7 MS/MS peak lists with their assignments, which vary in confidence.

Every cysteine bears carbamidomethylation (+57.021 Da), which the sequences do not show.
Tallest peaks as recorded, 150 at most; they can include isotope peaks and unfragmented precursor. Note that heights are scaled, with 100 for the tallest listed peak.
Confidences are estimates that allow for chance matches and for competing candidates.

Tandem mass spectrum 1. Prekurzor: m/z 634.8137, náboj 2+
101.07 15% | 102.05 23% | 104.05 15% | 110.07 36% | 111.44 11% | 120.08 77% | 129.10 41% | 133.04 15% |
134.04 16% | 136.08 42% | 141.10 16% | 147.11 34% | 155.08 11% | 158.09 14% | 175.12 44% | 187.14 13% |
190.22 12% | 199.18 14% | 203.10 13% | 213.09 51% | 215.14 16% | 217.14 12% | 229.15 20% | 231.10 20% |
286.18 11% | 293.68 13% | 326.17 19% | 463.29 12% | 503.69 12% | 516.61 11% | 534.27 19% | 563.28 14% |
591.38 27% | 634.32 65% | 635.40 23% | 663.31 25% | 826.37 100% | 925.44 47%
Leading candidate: ETIVYEMLDR
Probability correct: 0.99
Intensity explained: 47%
Bond coverage: 6 of 9
Explained peaks: 175.12 -> y1; 534.27 -> y4; 663.31 -> y5; 826.37 -> y6; 925.44 -> y7; 231.10 -> b2; 158.09 -> y1-NH3; 213.09 -> b2-H2O; 326.17 -> b3-H2O; 102.05 -> a1; 203.10 -> a2; 187.14 -> int(TI-CO); 215.14 -> int(TI); 104.05 -> imm(M); 136.08 -> imm(Y)

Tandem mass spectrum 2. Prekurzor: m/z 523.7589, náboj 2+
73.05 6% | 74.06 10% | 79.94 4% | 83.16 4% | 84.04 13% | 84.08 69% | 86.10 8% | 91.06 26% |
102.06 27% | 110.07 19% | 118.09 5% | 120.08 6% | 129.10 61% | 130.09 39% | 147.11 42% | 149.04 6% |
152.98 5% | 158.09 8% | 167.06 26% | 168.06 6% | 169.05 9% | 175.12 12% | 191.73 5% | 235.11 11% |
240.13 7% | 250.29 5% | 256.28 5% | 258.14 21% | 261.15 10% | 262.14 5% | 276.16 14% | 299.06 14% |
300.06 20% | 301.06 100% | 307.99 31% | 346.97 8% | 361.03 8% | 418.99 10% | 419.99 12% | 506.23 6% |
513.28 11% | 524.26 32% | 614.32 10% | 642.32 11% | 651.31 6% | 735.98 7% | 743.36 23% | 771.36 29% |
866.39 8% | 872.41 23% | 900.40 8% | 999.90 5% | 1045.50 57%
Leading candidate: no confident match

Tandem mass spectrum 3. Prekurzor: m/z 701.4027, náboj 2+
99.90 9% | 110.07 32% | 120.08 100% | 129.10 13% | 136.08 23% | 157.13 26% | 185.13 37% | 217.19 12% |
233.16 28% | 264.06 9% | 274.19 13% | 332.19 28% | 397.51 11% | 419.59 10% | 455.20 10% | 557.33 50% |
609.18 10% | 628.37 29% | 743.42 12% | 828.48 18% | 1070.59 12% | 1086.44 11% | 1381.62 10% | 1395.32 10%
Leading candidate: ALFLETVAPAIEK
Probability correct: 0.90
Intensity explained: 60%
Bond coverage: 5 of 12
Explained peaks: 557.33 -> y5; 628.37 -> y6; 828.48 -> y8; 1070.59 -> y10; 185.13 -> b2; 332.19 -> b3; 129.10 -> y1-H2O; 157.13 -> a2; 120.08 -> imm(F)

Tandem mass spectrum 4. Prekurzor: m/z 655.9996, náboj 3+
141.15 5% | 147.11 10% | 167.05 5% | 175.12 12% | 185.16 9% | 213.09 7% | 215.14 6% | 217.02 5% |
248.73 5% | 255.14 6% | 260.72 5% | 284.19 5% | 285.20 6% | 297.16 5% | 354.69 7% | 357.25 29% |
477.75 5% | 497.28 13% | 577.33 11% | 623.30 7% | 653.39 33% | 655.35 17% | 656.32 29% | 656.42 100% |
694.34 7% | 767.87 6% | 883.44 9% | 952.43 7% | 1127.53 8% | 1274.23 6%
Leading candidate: RKPDQTLDEDDPGAAPLK
Probability correct: 0.90
Intensity explained: 36%
Bond coverage: 8 of 17
Explained peaks: 147.11 -> y1; 357.25 -> y3; 653.39 -> y7; 883.44 -> y9; 1127.53 -> y11; 285.20 -> b2; 497.28 -> b4; 477.75 -> b8++; 354.69 -> b6-H2O++; 213.09 -> int(PD); 215.14 -> int(TL); 297.16 -> int(PGAA)

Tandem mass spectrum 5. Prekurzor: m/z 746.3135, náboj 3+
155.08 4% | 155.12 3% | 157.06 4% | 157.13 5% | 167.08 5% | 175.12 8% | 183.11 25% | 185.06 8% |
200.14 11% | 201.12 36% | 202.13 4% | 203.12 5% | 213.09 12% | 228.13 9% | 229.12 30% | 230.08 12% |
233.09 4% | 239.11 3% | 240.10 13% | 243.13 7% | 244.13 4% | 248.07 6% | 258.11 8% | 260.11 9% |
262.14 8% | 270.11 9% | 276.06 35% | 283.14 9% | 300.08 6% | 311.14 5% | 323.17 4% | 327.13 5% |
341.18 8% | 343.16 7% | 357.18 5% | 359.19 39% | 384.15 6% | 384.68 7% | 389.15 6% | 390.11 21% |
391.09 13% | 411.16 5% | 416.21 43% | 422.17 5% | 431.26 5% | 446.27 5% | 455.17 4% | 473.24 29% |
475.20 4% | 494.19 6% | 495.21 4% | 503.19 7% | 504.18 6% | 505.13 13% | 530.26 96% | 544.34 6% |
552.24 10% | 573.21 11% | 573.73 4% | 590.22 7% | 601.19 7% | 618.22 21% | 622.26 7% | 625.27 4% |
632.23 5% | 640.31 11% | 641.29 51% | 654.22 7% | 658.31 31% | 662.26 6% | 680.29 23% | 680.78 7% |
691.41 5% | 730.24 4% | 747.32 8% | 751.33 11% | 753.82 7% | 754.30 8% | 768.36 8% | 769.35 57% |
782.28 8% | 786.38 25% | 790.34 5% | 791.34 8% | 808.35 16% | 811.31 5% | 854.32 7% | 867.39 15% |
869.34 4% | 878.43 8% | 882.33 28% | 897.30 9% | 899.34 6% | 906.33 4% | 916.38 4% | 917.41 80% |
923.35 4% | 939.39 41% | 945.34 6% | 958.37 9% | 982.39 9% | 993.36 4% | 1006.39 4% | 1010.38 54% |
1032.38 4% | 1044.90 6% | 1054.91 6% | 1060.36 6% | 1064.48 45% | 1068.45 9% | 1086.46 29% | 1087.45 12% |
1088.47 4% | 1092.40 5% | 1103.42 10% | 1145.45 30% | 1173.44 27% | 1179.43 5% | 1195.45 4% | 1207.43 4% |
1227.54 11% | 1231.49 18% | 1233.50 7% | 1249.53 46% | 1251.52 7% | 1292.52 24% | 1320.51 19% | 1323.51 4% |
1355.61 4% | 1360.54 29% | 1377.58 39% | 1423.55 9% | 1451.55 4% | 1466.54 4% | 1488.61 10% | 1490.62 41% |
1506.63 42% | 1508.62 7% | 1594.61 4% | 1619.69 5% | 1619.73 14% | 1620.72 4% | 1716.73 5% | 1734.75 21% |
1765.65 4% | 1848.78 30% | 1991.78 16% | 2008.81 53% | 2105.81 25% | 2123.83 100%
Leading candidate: unknown

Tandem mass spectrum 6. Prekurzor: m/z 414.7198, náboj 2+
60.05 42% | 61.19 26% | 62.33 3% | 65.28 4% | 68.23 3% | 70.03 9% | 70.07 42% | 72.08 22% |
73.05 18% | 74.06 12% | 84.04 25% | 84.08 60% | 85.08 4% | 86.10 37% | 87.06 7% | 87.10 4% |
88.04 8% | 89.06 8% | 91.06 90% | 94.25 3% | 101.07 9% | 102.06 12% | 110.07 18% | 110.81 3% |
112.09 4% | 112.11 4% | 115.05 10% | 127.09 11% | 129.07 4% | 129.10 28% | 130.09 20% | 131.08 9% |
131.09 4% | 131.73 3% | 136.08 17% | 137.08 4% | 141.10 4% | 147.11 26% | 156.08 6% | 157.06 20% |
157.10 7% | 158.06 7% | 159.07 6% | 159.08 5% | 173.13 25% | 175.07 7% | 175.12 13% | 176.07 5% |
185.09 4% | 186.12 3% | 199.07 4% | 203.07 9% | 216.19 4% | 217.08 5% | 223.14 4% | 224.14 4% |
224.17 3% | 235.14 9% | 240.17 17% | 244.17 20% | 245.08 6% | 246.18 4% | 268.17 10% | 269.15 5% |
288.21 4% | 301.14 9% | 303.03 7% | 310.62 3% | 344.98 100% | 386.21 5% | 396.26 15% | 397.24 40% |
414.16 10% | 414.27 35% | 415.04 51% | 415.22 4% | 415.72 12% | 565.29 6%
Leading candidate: no confident match

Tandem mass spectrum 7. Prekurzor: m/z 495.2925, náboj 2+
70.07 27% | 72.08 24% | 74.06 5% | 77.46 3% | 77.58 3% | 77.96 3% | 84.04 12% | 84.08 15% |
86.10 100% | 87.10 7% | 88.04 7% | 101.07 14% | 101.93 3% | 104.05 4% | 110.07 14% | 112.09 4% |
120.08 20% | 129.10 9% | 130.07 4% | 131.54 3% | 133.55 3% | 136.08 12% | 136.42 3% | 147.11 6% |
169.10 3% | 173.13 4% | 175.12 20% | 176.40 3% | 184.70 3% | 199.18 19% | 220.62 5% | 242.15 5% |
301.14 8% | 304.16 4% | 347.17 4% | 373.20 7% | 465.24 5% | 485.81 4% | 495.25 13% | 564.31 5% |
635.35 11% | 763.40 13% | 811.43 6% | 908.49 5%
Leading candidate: LLQAFLER
Probability correct: 0.85
Intensity explained: 54%
Bond coverage: 5 of 7
Explained peaks: 175.12 -> y1; 304.16 -> y2; 564.31 -> y4; 635.35 -> y5; 763.40 -> y6; 373.20 -> y6-H2O++; 199.18 -> a2; 242.15 -> int(LQ); 347.17 -> int(QAF); 84.04 -> imm(E-H2O); 86.10 -> imm(L/I); 101.07 -> imm(Q); 112.09 -> imm(R-NH3); 120.08 -> imm(F); 87.10 -> imm(L/I) M+1

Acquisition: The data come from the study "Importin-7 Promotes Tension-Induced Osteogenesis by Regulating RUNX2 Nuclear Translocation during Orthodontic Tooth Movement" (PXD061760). The specimen is from Rattus norvegicus. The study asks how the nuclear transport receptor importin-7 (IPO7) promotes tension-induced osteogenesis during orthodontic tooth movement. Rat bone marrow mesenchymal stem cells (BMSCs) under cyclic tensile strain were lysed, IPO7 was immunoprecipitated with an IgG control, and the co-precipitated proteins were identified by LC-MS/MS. Digested with trypsin. What were the spectra measured on? Q Exactive. Charge deconvolution was applied to those fragments whose charge was readable.